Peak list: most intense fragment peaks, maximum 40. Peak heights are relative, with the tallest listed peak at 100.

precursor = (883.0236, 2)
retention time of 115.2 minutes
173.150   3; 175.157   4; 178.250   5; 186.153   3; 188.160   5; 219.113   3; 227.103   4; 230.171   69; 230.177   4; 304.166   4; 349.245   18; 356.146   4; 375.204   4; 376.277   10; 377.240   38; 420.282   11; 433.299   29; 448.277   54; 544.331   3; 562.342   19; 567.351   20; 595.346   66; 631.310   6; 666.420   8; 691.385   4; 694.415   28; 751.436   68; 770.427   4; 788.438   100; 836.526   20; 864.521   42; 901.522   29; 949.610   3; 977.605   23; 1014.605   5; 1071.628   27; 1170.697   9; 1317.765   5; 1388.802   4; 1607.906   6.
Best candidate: (tmt)-FAFVGILPEEGK(tmt)
Probability: 99%
Modified residues: a TMT 6/10/11-plex tag on the N-terminus and a TMT 6/10/11-plex tag on K12; Theoretical neutral mass: 1764.0228 Da; Intensity explained: 95%; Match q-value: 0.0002; Source protein: Proteinase inhibitor I4 serpin (Dhaf_0296, B8G0U4); Taxon: Desulfitobacterium hafniense; Residues the ladder does not order: none
Matched peaks: y1 at 376.28 | y2 at 433.30 | y3 at 562.34 | y4 at 691.39 | y5 at 788.44 | y6 at 901.52 | y7 at 1014.61 | y8 at 1071.63 | y9 at 1170.70 | y10 at 1317.77 | y11 at 1388.80 | b1 at 377.24 | b2 at 448.28 | b3 at 595.35 | b4 at 694.42 | b5 at 751.44 | b6 at 864.52 | b7 at 977.61 | y3-H2O at 544.33 | y5-H2O at 770.43 | a1 at 349.25 | a2 at 420.28 | a3 at 567.35 | a4 at 666.42 | a6 at 836.53 | a7 at 949.61 | internal AF at 219.11 | internal PE at 227.10 | internal FVG at 304.17 | internal PEE at 356.15 | internal AFVG at 375.20 | cleaved tag at 230.17

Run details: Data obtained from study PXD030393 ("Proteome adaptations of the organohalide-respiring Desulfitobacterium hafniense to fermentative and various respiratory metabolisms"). Biological source: Desulfitobacterium hafniense DCB-2. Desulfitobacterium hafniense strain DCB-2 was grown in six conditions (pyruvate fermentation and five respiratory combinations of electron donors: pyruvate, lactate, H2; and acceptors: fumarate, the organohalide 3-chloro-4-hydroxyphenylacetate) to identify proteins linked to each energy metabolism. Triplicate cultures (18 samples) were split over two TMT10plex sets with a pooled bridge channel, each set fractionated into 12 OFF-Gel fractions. Sample conditions: strain: DCB-2; material: cells; extract: OFF-Gel peptide fraction; fraction: 02. Digested with trypsin. Fragmentation by HCD; spectra measured on Orbitrap Fusion Lumos.